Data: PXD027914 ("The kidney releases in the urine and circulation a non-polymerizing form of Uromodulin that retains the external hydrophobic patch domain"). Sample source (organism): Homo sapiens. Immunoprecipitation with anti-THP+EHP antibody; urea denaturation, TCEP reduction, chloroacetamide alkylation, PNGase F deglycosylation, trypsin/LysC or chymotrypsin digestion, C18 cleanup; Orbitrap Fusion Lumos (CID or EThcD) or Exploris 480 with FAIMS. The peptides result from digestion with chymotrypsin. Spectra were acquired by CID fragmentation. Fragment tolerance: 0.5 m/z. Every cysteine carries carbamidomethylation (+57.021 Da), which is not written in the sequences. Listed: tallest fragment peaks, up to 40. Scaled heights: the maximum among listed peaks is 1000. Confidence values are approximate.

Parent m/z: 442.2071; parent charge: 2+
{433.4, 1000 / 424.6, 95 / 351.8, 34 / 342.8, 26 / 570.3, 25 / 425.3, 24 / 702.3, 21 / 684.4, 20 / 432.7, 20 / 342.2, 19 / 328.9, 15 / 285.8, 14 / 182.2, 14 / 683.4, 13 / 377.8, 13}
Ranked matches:
* EALHNHY, almost certain
PTMs: none
Formula: C39H54N12O12
Mass error: +1.4 ppm
Intensity explained: 82%
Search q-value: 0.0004
Measured neutral mass: 882.400 Da
Peak assignments: 182.2 y1, 351.8 b6++, 433.4 precursor-H2O++, 570.3 y4, 684.4 b6-H2O, 702.3 b6